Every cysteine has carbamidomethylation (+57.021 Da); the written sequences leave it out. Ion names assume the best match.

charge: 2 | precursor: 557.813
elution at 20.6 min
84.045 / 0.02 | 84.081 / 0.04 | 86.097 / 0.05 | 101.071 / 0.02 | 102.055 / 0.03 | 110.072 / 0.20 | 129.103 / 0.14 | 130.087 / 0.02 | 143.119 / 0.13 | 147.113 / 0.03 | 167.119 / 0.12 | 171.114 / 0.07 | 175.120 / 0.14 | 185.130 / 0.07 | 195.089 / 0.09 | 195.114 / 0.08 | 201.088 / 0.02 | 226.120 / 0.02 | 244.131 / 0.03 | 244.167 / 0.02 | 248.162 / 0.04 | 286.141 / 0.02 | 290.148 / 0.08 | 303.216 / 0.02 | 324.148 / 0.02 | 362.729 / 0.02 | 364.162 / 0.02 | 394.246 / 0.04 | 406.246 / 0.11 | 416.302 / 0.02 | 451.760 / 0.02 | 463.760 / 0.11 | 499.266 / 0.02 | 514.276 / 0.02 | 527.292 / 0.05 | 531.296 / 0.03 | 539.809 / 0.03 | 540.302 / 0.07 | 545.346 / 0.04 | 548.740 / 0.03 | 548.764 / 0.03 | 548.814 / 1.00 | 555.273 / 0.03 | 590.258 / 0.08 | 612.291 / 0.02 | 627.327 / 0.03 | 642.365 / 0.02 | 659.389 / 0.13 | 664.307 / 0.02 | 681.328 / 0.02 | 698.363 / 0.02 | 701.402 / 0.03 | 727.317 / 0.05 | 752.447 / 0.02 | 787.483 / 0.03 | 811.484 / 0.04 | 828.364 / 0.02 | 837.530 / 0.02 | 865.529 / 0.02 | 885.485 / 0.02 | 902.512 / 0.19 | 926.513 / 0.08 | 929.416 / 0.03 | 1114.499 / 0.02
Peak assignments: 84.05: immonium E-H2O | 84.08: immonium K-NH3 | 86.10: immonium L/I | 102.06: immonium E | 175.12: y(1) | 185.13: a(2) | 195.11: b(2)-H2O | 244.13: DK internal | 303.22: y(2) | 394.25: y(6)++ | 416.30: y(3) | 451.76: y(7)++ | 545.35: y(4) | 548.81: prec-H2O++ | 642.37: y(5)-NH3 | 659.39: y(5) | 681.33: b(6)-H2O | 787.48: y(6) | 885.49: y(7)-NH3 | 902.51: y(7)
Hits: {"(ac)-GIDKNEIKR": "85%", "anything else": "15%"}
Modifications: acetylation on the N-terminus | Theoretical neutral mass: 1113.6142 Da | Source protein: Elongation factor Tu (tuf, A0A2G9IHV0) | Neutral mass: 1113.611 Da

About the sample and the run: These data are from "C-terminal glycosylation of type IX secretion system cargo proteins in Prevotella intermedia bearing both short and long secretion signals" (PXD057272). The biological source of the sample is Prevotella intermedia ATCC 25611 = DSM 20706. Experimental condition: strain: ATCC 25611; medium: brain-heart infusion and tryptic soy broth with hemin, vitamin K and cysteine; time: 24 h growth. The proteins were cleaved with trypsin. The mass spectrometer used for acquisition was Orbitrap Fusion Lumos.